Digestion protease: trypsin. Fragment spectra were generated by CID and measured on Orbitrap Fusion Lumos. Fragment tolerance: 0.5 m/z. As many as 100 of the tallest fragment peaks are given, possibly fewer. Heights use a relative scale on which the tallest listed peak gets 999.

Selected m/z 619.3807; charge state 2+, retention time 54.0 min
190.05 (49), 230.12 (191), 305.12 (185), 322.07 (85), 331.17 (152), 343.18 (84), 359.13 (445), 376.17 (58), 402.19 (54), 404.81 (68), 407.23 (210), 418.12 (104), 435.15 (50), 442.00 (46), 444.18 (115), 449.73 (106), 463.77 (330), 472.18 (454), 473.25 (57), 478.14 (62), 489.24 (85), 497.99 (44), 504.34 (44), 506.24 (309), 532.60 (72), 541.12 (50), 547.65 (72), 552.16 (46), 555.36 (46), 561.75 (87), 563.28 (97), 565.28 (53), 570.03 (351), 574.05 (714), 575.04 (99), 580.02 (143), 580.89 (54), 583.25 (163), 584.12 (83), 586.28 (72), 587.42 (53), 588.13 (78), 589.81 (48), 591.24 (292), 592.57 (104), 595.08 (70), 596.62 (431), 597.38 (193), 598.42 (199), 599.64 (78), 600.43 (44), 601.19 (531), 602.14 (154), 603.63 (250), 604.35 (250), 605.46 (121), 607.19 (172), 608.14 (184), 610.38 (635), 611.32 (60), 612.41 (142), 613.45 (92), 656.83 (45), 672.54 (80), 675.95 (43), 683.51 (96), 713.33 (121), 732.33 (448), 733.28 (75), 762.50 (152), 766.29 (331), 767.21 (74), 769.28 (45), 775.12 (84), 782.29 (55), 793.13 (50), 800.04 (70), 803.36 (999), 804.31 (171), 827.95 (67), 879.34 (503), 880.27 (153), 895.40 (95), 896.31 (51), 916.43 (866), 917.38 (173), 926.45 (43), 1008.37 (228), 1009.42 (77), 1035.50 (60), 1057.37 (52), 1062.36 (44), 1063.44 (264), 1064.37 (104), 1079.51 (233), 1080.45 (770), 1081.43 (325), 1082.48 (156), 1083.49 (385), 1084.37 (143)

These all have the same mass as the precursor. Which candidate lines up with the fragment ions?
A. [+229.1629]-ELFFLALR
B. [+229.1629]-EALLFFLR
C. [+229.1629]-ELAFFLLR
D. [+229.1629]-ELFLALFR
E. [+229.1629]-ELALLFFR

D, which is [+229.1629]-ELFLALFR.

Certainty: almost certain, 98%
Interpreted peaks:
  803.36 b5
  916.43 b6
  610.38 precursor-H2O(2+)
  601.19 b3-H2O
  879.34 y7
  472.18 b2
  732.33 b4
  359.13 b1
  766.29 y6
  506.24 y4
  591.24 a3
  1063.44 b7
  917.38 b6 M+1
  804.31 b5 M+1
  602.14 b3-H2O M+1
  880.27 y7 M+1
  331.17 a1
  444.18 a2
  418.12 y3-NH3
  1064.37 b7 M+1
  322.07 y2
  733.28 b4 M+1
  767.21 y6 M+1
  1035.50 a7
  473.25 b2 M+1
  435.15 y3